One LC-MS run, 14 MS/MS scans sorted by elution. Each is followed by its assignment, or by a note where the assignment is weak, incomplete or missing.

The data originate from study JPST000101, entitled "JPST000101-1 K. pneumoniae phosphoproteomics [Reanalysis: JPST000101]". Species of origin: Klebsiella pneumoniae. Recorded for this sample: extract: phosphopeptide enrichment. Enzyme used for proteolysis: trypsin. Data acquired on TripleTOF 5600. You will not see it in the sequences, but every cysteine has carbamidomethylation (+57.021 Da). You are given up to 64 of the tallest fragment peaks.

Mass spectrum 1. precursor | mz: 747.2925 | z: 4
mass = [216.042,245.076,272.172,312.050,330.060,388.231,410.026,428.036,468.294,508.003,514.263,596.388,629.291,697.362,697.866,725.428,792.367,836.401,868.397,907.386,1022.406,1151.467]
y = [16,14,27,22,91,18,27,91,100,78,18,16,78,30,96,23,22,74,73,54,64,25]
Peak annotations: y2 +PR = 272.172; y4 +PV = 468.294; y5 +K = 596.388; y6 +E = 725.428; b4 = 514.263; b5 +D = 629.291; b6 +Y = 792.367; b7 +D = 907.386; b8 +D = 1022.406; b9 +E = 1151.467; int. ED = 245.076; immonium Y(ph) = 216.042
Proposed peptides:
1. VREEDYDDEYDDDDY[Phospho]EDEKPVPR (weak)
2. VREEDYDDEY[Phospho]DDDDYEDEKPVPR (very weak)
The peaks do not settle the modification site.
Observed mass: 2985.141 Da

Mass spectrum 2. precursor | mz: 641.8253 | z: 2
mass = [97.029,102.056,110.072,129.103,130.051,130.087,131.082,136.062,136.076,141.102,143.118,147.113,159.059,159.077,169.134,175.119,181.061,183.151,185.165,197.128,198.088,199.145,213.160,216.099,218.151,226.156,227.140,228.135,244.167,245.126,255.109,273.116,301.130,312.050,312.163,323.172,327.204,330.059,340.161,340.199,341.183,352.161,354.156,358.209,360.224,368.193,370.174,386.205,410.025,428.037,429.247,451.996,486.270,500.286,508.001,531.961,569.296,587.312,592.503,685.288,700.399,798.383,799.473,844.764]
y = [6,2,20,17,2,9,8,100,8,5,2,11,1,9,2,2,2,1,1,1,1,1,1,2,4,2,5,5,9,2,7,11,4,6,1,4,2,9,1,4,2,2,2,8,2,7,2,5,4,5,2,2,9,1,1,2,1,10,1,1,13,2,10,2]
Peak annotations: y1 +K = 147.113; y2 +A = 218.151; y4 +AA = 360.224; y7 +TGS[Phospho] = 685.288; y8 +L = 798.383; b2 +SA = 159.077; b3 +G = 216.099; b5 +GI = 386.205; y1-H2O = 129.103; y1-NH3 = 130.087; y5-H3PO4 = 429.247; y6-H3PO4 = 486.270; y7-H3PO4 = 587.312; y8-H3PO4 = 700.399; y9-H3PO4 = 799.473; b3-H2O = 198.088; b4-H2O = 255.109; b5-H2O = 368.193; a2 = 131.082; a5 = 358.209; int. GGI = 228.135; int. GGIV = 327.204
Proposed peptides:
1. SAGGIVLTGS[Phospho]AAAK (strong)
Elemental formula: C51H92N15O21P
Species: Klebsiella pneumoniae
Observed mass: 1281.636 Da

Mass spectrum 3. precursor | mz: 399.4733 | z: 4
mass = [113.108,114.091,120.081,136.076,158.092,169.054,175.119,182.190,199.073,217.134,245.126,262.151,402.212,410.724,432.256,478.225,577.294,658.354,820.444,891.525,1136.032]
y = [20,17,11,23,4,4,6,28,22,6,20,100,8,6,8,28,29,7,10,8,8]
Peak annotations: y1 +R = 175.119; y2 +S = 262.151; y4 +TD = 478.225; y5 +V = 577.294; b6 = 820.444; b6^2+ = 410.724; y1-NH3 = 158.092; y2-NH3 = 245.126; y6-H2O = 658.354; b6-NH3^2+ = 402.212; immonium F = 120.081; immonium Y = 136.076
Proposed peptides:
1. KRPFYQVVVTDSR (strong)
Elemental formula: C72H115N21O20
Species: Klebsiella pneumoniae
Observed mass: 1593.864 Da

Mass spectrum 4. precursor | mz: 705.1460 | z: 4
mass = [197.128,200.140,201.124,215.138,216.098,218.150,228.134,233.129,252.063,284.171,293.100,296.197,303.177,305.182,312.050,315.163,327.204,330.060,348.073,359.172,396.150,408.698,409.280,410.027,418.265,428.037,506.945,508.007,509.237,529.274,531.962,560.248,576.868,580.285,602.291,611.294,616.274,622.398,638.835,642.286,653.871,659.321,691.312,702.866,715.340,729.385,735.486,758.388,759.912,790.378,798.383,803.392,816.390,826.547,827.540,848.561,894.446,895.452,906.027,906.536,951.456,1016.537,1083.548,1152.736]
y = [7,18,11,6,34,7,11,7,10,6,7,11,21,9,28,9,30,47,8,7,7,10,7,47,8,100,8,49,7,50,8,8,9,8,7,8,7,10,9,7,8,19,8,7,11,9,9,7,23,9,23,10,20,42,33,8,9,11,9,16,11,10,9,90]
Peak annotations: y2 +AK = 218.150; y3 +S = 305.182; y4 +L = 418.265; y8 = 826.547; y11 +PTK = 1152.736; y11^2+ = 576.868; y17^2+ = 906.027; b2 +IS = 201.124; y2-H2O = 200.140; y17^2+ isotope = 906.536
Proposed peptides:
1. ISQVQTHNVGPYQNVPTKPVVILSAK (strong)
Elemental formula: C127H209N35O37
Species: Klebsiella pneumoniae
Observed mass: 2816.555 Da

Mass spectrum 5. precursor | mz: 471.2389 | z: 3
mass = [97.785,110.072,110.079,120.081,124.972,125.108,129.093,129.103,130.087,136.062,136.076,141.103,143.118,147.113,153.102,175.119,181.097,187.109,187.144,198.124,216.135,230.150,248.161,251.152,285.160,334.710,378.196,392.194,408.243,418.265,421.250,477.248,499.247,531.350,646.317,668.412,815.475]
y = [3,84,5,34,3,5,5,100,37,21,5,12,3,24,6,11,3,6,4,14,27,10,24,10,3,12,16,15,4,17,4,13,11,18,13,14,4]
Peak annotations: y1 +K = 147.113; y2 +T = 248.161; y4 +GL = 418.265; y5 +L = 531.350; y6 +H = 668.412; y6^2+ = 334.710; y7 +F = 815.475; y7^2+ = 408.243; y1-H2O = 129.103; y1-NH3 = 130.087; y2-H2O = 230.150; b2-H3PO4 = 198.124; b3-H3PO4 = 285.160; b5-H3PO4 = 499.247; b6-H3PO4 = 646.317; b7-H3PO4^2+ = 392.194; b9-H3PO4^2+ = 477.248; int. KS = 216.135; int. HL = 251.152; immonium H = 110.072; immonium F = 120.081
Proposed peptides:
1. S[Phospho]KSDVFHLGLTK (weak)
2. SKS[Phospho]DVFHLGLTK (weak)
The peaks do not settle the modification site.
Observed mass: 1410.695 Da

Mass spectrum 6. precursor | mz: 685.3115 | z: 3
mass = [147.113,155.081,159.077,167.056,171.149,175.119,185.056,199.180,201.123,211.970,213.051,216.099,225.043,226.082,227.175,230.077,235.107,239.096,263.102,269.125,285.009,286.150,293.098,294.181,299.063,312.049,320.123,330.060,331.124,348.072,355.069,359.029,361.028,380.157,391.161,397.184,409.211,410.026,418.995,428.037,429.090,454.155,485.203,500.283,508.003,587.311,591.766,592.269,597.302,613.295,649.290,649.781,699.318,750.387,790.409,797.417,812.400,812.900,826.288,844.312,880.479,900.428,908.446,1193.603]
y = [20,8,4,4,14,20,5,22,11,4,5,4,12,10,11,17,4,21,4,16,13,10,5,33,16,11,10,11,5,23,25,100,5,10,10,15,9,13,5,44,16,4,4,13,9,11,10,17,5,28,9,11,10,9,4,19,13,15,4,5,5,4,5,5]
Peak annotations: y1 +K = 147.113; y2 +F = 294.181; y3 +D = 409.211; y5 +GF = 613.295; y7 +LA = 797.417; y11 = 1193.603; y11^2+ = 597.302; b2 +DN = 230.077; b3 +T = 331.124; y8-NH3 = 908.446; b2-NH3 = 213.051
Proposed peptides:
1. DNTGTENEPGNQLAGFDFK (strong)
Elemental formula: C87H128N24O34
Observed mass: 2052.913 Da

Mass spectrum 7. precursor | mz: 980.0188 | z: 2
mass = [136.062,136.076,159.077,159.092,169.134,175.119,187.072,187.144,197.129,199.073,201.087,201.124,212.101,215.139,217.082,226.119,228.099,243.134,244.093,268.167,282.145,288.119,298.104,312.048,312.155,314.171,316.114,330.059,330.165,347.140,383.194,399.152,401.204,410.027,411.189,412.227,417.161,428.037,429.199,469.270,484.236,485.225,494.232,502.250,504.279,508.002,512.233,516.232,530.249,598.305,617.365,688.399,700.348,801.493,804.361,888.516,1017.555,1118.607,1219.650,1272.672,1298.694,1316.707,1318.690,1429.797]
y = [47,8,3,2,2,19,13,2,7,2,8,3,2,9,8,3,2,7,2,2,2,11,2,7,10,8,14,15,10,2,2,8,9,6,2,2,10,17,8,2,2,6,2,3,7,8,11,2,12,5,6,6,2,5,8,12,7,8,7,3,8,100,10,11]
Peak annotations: y1 +R = 175.119; y4 +TID = 504.279; y5 +L = 617.365; y6 +A = 688.399; y7 +L = 801.493; y8 +S = 888.516; y9 +E = 1017.555; y10 +T = 1118.607; y11 +T = 1219.650; y12 +P = 1316.707; y13 +L = 1429.797; b2 +LT = 215.139; b3 +D = 330.165; b4 +A = 401.204; b5 +E = 530.249; y12-H2O = 1298.694; b2-H2O = 197.129; b3-H2O = 312.155; b4-H2O = 383.194; b5-H2O = 512.233; a2 = 187.144; a5 = 502.250; int. DA-CO = 159.077; int. DA = 187.072; int. TD-H2O = 199.073; int. AE = 201.087; int. SL = 201.124; int. TD = 217.082; int. EL = 243.134; int. TDA = 288.119; int. DAE-H2O = 298.104; int. AEL = 314.171; int. DAE = 316.114; int. TDAE = 417.161; int. DAEL = 429.199; int. PTTES = 516.232
Proposed peptides:
1. LTDAELPTTESLALTIDR (very strong)
Elemental formula: C84H143N21O32
Species: Klebsiella pneumoniae
Observed mass: 1958.023 Da

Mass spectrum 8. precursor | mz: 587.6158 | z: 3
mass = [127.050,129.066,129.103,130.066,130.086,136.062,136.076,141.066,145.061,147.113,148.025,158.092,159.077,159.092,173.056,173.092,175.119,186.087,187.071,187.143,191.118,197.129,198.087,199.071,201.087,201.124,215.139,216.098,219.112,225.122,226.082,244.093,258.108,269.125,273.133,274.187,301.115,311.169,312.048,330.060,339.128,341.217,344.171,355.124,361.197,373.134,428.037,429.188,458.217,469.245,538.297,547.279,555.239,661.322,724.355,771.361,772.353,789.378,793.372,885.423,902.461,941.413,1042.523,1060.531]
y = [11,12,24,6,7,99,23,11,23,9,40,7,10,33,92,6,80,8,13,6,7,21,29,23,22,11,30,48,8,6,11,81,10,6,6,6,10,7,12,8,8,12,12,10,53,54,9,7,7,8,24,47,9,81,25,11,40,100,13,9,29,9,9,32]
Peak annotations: y1 +R = 175.119; y2 +W = 361.197; y3 +W = 547.279; y4 +N = 661.322; y5 +Q = 789.378; y6 +I = 902.461; y8 +GT = 1060.531; b2 +DG = 173.056; b3 +A = 244.093; b4 +E = 373.134; y1-NH3 = 158.092; y2-NH3 = 344.171; y5-NH3 = 772.353; y8-H2O = 1042.523; b3-H2O = 226.082; b4-H2O = 355.124; b6-H2O = 555.239; a2 = 145.061; a3 = 216.098; int. GA = 129.066; int. GT-H2O = 141.066; int. GT = 159.077; int. AE-CO = 173.092; int. QG = 186.087; int. TI-CO = 187.143; int. TI-H2O = 197.129; int. AE = 201.087; int. IS = 201.124; int. TI = 215.139; int. GAE = 258.108; int. QNW = 429.188; immonium W = 159.092
Proposed peptides:
1. DGAEISQGTIQNWWR (very strong)
Elemental formula: C77H113N23O25
Observed mass: 1759.826 Da

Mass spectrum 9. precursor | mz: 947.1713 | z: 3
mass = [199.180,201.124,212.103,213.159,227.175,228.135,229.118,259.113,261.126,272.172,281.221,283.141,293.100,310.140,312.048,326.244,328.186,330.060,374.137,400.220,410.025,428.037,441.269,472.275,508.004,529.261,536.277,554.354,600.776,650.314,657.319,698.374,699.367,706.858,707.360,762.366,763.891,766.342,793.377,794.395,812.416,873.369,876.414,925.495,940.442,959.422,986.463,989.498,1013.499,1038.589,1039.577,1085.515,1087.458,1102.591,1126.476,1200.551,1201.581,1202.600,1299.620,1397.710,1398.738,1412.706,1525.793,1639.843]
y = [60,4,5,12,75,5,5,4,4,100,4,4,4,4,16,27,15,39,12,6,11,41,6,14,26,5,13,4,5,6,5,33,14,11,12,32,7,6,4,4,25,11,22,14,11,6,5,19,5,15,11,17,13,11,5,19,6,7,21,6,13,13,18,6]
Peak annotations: y4 = 536.277; y6 +PE = 762.366; y7 +N = 876.414; y8 +I = 989.498; y9 +L = 1102.591; b2 +II = 227.175; b3 +V = 326.244; b5 +ID = 554.354; b12^2+ = 699.367; b13 +Q = 1525.793; b18^2+ = 1039.577; y4-CH4SO = 472.275; y6-CH4SO = 698.374; y7-CH4SO = 812.416; y8-CH4SO = 925.495; y9-CH4SO = 1038.589; a2 = 199.180; int. VID = 328.186; int. PEM[Oxidation] = 374.137; int. IVID = 441.269
Proposed peptides:
1. IIVIDVSENREEQLVLINPEM[Oxidation]LEK (strong)
Elemental formula: C124H211N31O42S
Species: Klebsiella pneumoniae
Observed mass: 2838.492 Da

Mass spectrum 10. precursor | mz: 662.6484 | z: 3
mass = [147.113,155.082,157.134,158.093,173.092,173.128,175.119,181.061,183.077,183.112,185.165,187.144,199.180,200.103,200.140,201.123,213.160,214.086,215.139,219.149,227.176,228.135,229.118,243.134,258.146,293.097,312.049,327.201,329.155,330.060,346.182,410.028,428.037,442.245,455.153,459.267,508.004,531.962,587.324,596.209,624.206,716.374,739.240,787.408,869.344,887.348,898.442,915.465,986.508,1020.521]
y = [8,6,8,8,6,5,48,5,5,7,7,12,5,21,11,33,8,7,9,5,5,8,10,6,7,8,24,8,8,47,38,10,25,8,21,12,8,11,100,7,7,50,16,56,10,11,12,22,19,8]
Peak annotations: y1 +R = 175.119; y3 +GN = 346.182; y4 +L = 459.267; y6 +GA = 587.324; y7 +E = 716.374; y8 +A = 787.408; y9 +Q = 915.465; y10 +A = 986.508; b8 = 887.348; y1-NH3 = 158.093; y3-NH3 = 329.155; y4-NH3 = 442.245; y9-NH3 = 898.442; b5-H2O = 455.153; b8-H2O = 869.344; int. LL-CO = 199.180; int. AQ = 200.103; int. DL-CO = 201.123; int. LL = 227.176; int. DL = 229.118
Proposed peptides:
1. EDGNGWDLLAQAEGALGNR (very strong)
Elemental formula: C83H128N26O31
Observed mass: 1984.923 Da

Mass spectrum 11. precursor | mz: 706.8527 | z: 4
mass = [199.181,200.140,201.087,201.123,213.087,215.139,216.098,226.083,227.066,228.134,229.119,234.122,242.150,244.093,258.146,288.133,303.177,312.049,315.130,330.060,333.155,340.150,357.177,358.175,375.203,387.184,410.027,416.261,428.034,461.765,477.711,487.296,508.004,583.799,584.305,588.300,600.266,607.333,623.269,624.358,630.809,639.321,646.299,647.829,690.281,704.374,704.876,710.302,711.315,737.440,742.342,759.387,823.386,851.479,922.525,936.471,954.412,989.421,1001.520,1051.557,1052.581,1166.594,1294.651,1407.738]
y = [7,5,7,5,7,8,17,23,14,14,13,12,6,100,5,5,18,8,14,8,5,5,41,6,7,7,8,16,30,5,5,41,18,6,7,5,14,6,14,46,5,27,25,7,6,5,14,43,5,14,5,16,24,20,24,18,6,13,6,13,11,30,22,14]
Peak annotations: y2 +QR = 303.177; y3 +I = 416.261; y4 +A = 487.296; y5 +H = 624.358; y6 +I = 737.440; y7 +N = 851.479; y8 +A = 922.525; y8^2+ = 461.765; y9 +E = 1051.557; y10 +D = 1166.594; y10^2+ = 583.799; y11 +Q = 1294.651; y11^2+ = 647.829; y12 +L = 1407.738; y12^2+ = 704.374; b2 +NE = 244.093; b3 +L = 357.177; b5 +NE = 600.266; b7 +AA = 742.342; y5-NH3 = 607.333; y11-NH3^2+ = 639.321; b2-H2O = 226.083; b2-NH3 = 227.066; b3-NH3 = 340.150; b9-H2O = 954.412; a2 = 216.098; int. LN-CO = 200.140; int. EA = 201.087; int. TL = 215.139; int. LN = 228.134; int. LQ = 242.150; int. NEA = 315.130; int. ANF = 333.155; int. NFL = 375.203; y10^2+ isotope = 584.305
Proposed peptides:
1. NELNEAAETLANFLQDEANIHAIQR (very strong)
Elemental formula: C120H190N36O43
Species: Klebsiella pneumoniae
Observed mass: 2823.382 Da

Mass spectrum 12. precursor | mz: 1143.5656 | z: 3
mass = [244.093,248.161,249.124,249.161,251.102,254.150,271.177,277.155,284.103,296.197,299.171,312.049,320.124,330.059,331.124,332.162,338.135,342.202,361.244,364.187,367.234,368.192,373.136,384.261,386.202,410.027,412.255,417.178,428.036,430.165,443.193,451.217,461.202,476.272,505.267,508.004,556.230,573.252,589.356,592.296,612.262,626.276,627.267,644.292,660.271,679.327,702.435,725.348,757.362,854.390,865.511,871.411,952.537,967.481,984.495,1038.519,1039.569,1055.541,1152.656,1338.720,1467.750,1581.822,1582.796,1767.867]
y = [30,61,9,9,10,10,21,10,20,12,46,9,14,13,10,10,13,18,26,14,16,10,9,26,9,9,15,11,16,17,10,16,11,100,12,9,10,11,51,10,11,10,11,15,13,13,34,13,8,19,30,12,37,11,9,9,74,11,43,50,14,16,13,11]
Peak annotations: y2 +TK = 248.161; y3 +I = 361.244; y4 +D = 476.272; y5 +I = 589.356; y6 +L = 702.435; y7 +Y = 865.511; y8 +S = 952.537; y9 +S = 1039.569; y10 +L = 1152.656; y12 +GE = 1338.720; y13 +E = 1467.750; y14 +N = 1581.822; y15 +W = 1767.867; b4 = 299.171; b5 +L = 412.255; b9 = 871.411; b10 +L = 984.495; b11 +A = 1055.541; b8-NH3 = 725.348; b9-NH3 = 854.390; b10-NH3 = 967.481; b11-NH3 = 1038.519; a4 = 271.177; a5 = 384.261; int. NE = 244.093; int. TF = 249.124; int. YL-CO = 249.161; int. SY = 251.102; int. YL = 277.155; int. SSY-H2O = 320.124; int. SNE = 331.124; int. SSY = 338.135; int. LID = 342.202; int. SYL = 364.187; int. NEE = 373.136; int. ALSN = 386.202; int. TEW = 417.178; int. LSSY = 451.217; int. YLID = 505.267
Proposed peptides:
1. GGLALSNEELAQTFTEWNEGELSSYLIDITK (very strong)
Elemental formula: C152H234N36O54
Observed mass: 3427.675 Da

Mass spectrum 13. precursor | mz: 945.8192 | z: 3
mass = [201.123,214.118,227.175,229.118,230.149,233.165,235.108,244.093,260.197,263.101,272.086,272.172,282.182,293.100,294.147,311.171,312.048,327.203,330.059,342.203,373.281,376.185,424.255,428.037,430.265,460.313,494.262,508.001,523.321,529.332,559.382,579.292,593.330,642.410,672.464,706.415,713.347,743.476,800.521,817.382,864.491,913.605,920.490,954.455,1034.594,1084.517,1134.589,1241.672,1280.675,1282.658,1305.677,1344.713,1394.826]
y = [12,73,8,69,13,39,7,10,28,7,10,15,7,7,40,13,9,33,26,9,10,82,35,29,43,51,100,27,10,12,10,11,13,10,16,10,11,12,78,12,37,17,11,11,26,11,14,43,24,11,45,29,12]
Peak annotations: y2 +LK = 260.197; y3 +I = 373.281; y4 +S = 460.313; y5 +V = 559.382; y6 +L = 672.464; y8 +GA = 800.521; y9 +L = 913.605; y19^2+ = 1084.517; b2 +NV = 214.118; b3 +L = 327.203; b11 = 1280.675; y13-H3PO4 = 1344.713; int. LLD = 342.203; int. DFI = 376.185
Proposed peptides:
1. NVLLDLNHVDFIDSS[Phospho]CLGALVSILK (weak)
2. NVLLDLNHVDFIDS[Phospho]SCLGALVSILK (weak)
The peaks do not settle the modification site.
Observed mass: 2834.436 Da

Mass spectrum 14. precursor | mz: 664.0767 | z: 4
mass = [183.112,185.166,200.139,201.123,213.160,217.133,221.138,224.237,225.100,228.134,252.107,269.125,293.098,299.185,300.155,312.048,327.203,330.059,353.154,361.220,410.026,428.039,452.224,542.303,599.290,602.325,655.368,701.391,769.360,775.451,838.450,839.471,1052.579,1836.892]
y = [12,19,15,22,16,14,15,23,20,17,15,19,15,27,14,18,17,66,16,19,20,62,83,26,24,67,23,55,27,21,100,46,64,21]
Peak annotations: y5 = 602.325; y6 +V = 701.391; y7 +H = 838.450; y9 +TI = 1052.579; y12^2+ +SAV = 655.368; b2 +HS = 225.100; b3 +Q = 353.154; b4 +V = 452.224; b5 +F = 599.290; b5^2+ = 300.155; b7-H2O = 769.360; int. VT-H2O = 183.112; int. VL-CO = 185.166; int. QV-CO = 200.139; int. VT = 201.123; int. VL = 213.160; int. QV = 228.134
Proposed peptides:
1. HSQVFSTAEDNQSAVTIHVLQGER (strong)
Elemental formula: C112H177N35O40
Species: Klebsiella pneumoniae
Observed mass: 2652.278 Da